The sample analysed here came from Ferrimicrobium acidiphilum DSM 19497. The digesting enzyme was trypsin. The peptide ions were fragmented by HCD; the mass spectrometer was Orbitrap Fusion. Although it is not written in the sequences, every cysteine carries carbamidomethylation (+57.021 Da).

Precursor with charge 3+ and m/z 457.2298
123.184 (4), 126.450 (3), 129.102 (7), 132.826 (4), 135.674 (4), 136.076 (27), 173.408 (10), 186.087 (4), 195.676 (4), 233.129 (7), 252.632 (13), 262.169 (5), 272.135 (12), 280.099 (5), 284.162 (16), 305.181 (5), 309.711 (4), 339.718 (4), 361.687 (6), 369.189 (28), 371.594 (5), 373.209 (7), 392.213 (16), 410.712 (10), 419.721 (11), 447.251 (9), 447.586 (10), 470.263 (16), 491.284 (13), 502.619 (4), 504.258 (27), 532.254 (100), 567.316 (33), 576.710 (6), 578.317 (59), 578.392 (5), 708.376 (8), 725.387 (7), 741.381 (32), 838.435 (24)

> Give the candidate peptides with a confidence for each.
RDPYPYSVSSAK, probability 99%

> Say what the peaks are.
305.181 [y3], 392.213 [y4], 491.284 [y5], 578.317 [y6], 741.381 [y7], 838.435 [y8], 419.721 [y8^2+], 272.135 [b2], 369.189 [b3], 532.254 [b4], 129.102 [y1-H2O], 410.712 [y8-H2O^2+], 504.258 [a4], 136.076 [imm. Y]

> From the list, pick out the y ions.
y3, y4, y5, y6, y7 and y8.

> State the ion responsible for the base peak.
Ion: b4. m/z: 532.254. Corresponds to the first 4 residues (RDPY), charge 1+.

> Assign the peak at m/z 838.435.
m/z 838.435 = y8; the last 8 residues (PYSVSSAK), charge 1+.